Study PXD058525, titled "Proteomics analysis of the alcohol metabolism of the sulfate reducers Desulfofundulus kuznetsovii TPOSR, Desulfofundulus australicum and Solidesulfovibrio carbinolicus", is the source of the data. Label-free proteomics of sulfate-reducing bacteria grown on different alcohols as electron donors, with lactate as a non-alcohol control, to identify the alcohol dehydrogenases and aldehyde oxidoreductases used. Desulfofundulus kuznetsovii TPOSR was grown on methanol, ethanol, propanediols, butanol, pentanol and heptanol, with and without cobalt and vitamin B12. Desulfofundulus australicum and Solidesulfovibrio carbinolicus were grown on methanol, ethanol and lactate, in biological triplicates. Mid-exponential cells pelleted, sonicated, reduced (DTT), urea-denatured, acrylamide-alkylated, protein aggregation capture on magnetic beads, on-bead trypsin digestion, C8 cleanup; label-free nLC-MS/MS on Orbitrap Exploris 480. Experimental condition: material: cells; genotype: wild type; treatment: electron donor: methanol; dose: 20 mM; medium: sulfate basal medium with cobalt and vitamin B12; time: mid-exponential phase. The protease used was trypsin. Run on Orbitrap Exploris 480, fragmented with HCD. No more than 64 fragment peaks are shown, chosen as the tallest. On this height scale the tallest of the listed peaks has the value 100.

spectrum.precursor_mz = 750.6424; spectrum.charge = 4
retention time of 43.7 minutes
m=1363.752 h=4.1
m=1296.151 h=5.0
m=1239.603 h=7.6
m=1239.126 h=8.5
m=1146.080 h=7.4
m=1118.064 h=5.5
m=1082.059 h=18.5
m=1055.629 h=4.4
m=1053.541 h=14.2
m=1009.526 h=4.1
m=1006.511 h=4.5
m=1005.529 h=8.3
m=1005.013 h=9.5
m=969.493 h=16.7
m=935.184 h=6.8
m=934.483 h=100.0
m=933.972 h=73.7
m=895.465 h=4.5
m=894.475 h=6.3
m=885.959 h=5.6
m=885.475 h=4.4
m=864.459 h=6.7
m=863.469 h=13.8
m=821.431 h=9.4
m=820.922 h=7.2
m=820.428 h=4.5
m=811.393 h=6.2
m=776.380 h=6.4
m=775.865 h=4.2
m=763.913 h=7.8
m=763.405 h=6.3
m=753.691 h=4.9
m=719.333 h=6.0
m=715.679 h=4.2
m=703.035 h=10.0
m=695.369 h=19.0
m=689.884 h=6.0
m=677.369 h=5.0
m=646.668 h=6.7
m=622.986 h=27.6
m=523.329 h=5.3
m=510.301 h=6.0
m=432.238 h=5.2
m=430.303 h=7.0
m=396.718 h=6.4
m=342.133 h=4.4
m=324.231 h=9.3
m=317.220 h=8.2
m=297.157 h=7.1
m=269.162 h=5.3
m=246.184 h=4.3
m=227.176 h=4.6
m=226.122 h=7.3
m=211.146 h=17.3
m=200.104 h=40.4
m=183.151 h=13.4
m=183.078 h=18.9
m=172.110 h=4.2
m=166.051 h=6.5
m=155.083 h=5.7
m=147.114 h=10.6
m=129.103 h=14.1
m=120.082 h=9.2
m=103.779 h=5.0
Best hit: AQPLLGEGAGPAAPEDFGHEFHDLILAVK (99%)
Mods: none | Formula: C137H207N35O41 | Theoretical neutral mass: 2998.5189 Da | Cleavages seen: 17 of 28 | Protein match: Gamma-glutamyl phosphate reductase (proA, A0A4P6HM51) | Observed mass: 2998.540 Da | Order not shown by the fragments: A1-Q2, G6-E7, G8-A9, P14-E15, G18-E20, F21-I25
Ion assignments: 120.082 -> F immonium | 129.103 -> y1-H2O | 147.114 -> y1 | 155.083 -> GP internal | 172.110 -> a2 | 183.078 -> b2-NH3 | 183.151 -> PL-CO internal | 200.104 -> b2 | 211.146 -> PL internal | 226.122 -> QP internal | 227.176 -> LL internal | 246.184 -> y2 | 269.162 -> a3 | 297.157 -> b3 | 317.220 -> y3 | 324.231 -> PLL internal | 342.133 -> PED internal | 430.303 -> y4 | 523.329 -> b5 | 622.986 -> y16^3+ | 646.668 -> y17^3+ | 689.884 -> y12^2+ | 763.405 -> y13^2+ | 763.913 -> y13^2+ 13C | 820.428 -> b9-NH3 | 820.922 -> y14^2+ | 894.475 -> b10 | 933.972 -> y16^2+ | 969.493 -> y17^2+ | 1005.013 -> y18^2+ | 1053.541 -> y19^2+ | 1055.629 -> y9 | 1082.059 -> y20^2+ | 1146.080 -> y22^2+ | 1239.126 -> y24^2+